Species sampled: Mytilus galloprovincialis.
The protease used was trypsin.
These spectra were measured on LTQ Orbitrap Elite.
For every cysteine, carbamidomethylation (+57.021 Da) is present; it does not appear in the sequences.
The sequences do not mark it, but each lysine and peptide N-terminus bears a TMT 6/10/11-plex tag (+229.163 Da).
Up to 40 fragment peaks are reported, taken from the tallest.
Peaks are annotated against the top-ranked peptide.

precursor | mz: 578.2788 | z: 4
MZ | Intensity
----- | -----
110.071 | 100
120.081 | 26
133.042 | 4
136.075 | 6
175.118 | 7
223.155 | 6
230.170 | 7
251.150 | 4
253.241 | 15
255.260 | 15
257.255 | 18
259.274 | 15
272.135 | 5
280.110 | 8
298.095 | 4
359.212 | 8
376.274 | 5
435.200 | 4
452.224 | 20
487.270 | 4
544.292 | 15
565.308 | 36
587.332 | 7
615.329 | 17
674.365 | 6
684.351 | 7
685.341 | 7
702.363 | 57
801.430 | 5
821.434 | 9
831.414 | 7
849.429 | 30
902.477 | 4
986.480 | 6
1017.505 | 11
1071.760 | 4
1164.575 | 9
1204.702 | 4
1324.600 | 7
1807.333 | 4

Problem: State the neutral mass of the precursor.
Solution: 2309.086 Da, from (m/z − 1.00728) × 4.

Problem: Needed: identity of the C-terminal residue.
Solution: The residue is arginine (R).

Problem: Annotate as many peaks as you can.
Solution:
y(1): 175.118
y(3): 452.224
y(4): 565.308
y(5): 702.363
y(6): 801.430
b(1): 359.212
b(2): 487.270
b(3): 544.292
b(4): 615.329
y(2)-NH3: 272.135
y(3)-NH3: 435.200
y(5)-NH3: 685.341
a(4): 587.332
int HI-CO: 223.155
int HI: 251.150
int HC: 298.095
immonium H: 110.071
immonium F: 120.081
immonium C(cam): 133.042
immonium Y: 136.075
intact tag: 230.170

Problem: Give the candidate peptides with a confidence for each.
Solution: {"EQGATYHCFDAVHIYNR": "high, 99%"}

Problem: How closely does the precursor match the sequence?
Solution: Calculated m/z: 578.2785; error: +0.5 ppm.

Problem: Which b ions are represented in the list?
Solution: b1, b2, b3 and b4.

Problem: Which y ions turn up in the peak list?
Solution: y1, y3, y4, y5 and y6.